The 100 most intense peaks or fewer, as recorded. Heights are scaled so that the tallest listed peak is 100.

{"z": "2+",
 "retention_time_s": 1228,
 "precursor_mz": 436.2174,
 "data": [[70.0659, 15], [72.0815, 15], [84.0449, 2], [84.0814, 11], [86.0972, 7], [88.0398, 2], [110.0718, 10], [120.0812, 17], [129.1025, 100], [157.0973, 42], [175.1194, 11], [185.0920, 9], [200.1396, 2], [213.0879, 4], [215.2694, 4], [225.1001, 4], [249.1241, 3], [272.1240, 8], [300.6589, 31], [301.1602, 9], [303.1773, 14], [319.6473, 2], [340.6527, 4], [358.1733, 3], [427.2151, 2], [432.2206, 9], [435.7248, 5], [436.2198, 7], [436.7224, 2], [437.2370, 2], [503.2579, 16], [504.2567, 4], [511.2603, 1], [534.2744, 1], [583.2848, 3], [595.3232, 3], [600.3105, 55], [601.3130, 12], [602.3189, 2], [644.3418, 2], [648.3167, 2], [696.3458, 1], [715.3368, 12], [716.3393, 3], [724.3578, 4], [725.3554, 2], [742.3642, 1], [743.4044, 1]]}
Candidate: GVDPAEQR
Confidence: high
Precursor error: +0.8 ppm
Explained intensity: 82%
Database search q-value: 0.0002
Protein match: Nuclear receptor corepressor 1 (Ncor1, Q60974)
Residues: 2186-2193
Order not shown by the fragments: G1-V2
Fragment ions: 129.1025 a2; 600.3105 y5; 157.0973 b2; 300.6589 y5^2+; 503.2579 y4; 70.0659 imm P; 72.0815 imm V; 303.1773 y2; 601.3130 y5 M+1; 715.3368 y6; 175.1194 y1; 432.2206 y3; 301.1602 y5^2+ M+1; 185.0920 internal DP-28; 272.1240 b3; 436.2198 precursor^2+; 504.2567 y4 M+1; 213.0879 internal DP; 716.3393 y6 M+1; 583.2848 y5-17; 358.1733 y6^2+; 84.0449 imm E-18; 436.7224 precursor^2+ M+1; 602.3189 y5 M+2; 88.0398 imm D; 427.2151 precursor-18^2+

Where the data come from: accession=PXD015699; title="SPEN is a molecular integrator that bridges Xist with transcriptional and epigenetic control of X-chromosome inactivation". This one is from Mus musculus. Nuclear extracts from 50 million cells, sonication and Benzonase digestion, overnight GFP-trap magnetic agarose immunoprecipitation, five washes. Conditions of this sample: material: nuclear extract; extract: GFP-trap immunoprecipitate. The digestion used trypsin. Fragment spectra were generated by HCD and measured on Q Exactive HF-X.